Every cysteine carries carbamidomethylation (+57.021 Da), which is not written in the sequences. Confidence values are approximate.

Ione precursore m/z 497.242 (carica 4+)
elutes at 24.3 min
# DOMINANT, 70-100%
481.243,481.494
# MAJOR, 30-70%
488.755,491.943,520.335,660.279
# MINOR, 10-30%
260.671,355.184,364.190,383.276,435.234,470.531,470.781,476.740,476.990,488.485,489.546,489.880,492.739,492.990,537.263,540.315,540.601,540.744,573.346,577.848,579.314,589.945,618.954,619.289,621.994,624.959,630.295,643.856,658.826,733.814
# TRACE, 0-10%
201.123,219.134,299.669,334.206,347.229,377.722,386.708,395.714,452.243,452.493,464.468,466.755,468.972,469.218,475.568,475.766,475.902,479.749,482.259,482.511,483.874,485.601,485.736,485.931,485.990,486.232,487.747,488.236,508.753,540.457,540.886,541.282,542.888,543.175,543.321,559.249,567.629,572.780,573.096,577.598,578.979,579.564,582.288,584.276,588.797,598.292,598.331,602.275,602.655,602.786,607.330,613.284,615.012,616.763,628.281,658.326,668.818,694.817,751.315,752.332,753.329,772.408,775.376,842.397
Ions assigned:
* 219.134 = y2 +SL
* 347.229 = y3 +K
* 598.331 = y5 +NH
* 299.669 = y5++
* 364.190 = y6++ +E
* 842.397 = y7 +D
* 485.736 = y9++ +GA
* 559.249 = y10++ +M(ox)
* 616.763 = y11++ +D
* 660.279 = y12++ +S
* 733.814 = y13++ +F
* 489.546 = y13+++
* 383.276 = b3 +RLI
* 520.335 = b4 +H
* 260.671 = b4++
* 334.206 = b5++ +F
* 377.722 = b6++ +S
* 435.234 = b7++ +D
* 508.753 = b8++ +M(ox)
* 537.263 = b9++ +G
* 572.780 = b10++ +A
* 630.295 = b11++ +D
* 694.817 = b12++ +E
* 589.945 = b15+++ +NHK
* 618.954 = b16+++ +S
* 201.123 = y2-H2O
* 355.184 = y6-H2O++
* 628.281 = y12-CH4SO++
* 481.243 = parent-CH4SO++++
* 492.739 = parent-H2O++++
* 492.990 = parent-NH3++++
* 481.494 = parent-CH4SO++++ M+1
* 489.880 = y13+++ M+1
* 619.289 = b16+++ M+1
Possible identities:
- RLIHFSDM(ox)GADENHKSL (very high, 99%)
Monoisotopic mass: 1984.9425 Da
Explained intensity: 49%
From protein: Putative NADH:ubiquinone oxidoreductase 39 kDa subunit (CHLRE_10g434450v5, Q6V506)
Protein positions: 165-181
Precursor neutral mass: 1984.939 Da

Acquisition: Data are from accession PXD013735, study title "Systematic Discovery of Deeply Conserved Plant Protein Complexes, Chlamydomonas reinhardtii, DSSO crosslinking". Taxonomy: Chlamydomonas reinhardtii. The sample was digested using chymotrypsin. Mass spectrometer: Orbitrap Fusion Lumos. Fragmentation method: CID.